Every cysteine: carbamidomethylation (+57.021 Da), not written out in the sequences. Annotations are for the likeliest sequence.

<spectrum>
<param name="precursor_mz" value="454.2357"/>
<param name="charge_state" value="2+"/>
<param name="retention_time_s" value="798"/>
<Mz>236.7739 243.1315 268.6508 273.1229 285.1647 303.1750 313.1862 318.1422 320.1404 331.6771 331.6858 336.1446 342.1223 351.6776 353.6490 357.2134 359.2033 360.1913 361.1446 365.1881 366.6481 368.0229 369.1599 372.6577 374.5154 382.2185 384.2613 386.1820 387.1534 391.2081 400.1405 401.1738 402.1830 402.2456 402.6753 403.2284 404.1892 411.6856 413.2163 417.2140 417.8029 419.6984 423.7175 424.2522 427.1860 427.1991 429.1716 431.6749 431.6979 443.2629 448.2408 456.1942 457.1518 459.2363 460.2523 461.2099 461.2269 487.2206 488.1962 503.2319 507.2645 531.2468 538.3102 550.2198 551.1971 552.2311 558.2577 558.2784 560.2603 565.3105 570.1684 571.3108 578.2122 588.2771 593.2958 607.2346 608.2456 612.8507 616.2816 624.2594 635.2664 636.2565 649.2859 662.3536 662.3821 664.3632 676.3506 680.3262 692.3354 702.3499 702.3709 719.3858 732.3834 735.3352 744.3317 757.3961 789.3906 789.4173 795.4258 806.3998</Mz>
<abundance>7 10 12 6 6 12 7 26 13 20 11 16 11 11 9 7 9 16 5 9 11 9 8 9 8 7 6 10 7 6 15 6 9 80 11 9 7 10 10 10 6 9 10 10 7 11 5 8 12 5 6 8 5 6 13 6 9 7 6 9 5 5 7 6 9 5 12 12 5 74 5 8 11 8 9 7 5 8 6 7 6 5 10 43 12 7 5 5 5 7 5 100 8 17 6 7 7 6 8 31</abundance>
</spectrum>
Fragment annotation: y3-18 285.1647, y3 303.1750, GPY internal 318.1422, y6^2 331.6858, y7-17^2 351.6776, y7^2 360.1913, y4 402.2456, GPYV internal 417.2140, y5 565.3105, y6 662.3536, y7-17 702.3499, y7 719.3858, y8-17 789.3906, y8 806.3998
Candidate: TSGPYVAGR
Reliability: 0.99
Alternatives: none found
PTMs: none
Precursor error: +1.0 ppm
Intensity explained: 38%
Cleavages seen: 6 of 8
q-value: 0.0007
Protein: Alpha/beta hydrolase family protein (CCNA_03841, A0A0H3CCM8)
Location: 108-116
Taxon: Caulobacter vibrioides

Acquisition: The sample was prepared from Caulobacter vibrioides NA1000. Proteolysis was carried out with trypsin. Note that the instrument was timsTOF Pro.